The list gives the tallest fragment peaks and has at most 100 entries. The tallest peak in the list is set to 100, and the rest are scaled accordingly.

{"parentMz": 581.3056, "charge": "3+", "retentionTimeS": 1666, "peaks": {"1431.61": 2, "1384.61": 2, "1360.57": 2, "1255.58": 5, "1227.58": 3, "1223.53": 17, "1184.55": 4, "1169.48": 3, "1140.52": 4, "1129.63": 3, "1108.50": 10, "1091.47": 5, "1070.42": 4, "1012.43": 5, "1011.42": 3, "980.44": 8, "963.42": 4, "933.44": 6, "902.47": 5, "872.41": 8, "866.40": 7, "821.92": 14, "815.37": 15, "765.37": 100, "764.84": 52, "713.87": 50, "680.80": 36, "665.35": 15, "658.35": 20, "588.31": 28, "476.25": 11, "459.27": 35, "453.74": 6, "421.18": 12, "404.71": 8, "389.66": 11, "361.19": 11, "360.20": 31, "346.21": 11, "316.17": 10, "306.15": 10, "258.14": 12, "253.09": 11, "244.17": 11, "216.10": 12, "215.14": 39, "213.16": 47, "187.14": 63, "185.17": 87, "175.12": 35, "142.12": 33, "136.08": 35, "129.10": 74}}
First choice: VLCPSNSQRVPSQAQK, strong
PTMs: none; Theoretical neutral mass: 1740.8941 Da; Intensity explained: 43%; Bonds covered: 6 of 15; Protein: Aurora kinase A (Aurka, P97477); Position in protein: 46-61; Protein's organism: Mus musculus; Neutral mass: 1740.895 Da
Fragment ions:
- 346.21: y3
- 658.35: y6
- 665.35: y12 2+
- 713.87: y13 2+
- 476.25: y13 3+
- 765.37: y14 2+
- 821.92: y15 2+
- 213.16: b2
- 316.17: b3
- 129.10: y1-H2O
- 258.14: y2-NH3
- 185.17: a2

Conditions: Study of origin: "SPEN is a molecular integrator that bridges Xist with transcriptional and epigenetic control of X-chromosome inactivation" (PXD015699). Species of origin: Mus musculus. Experimental condition: material: nuclear extract; extract: GFP-trap immunoprecipitate. For digestion, trypsin was used. Setup: Q Exactive HF-X, HCD.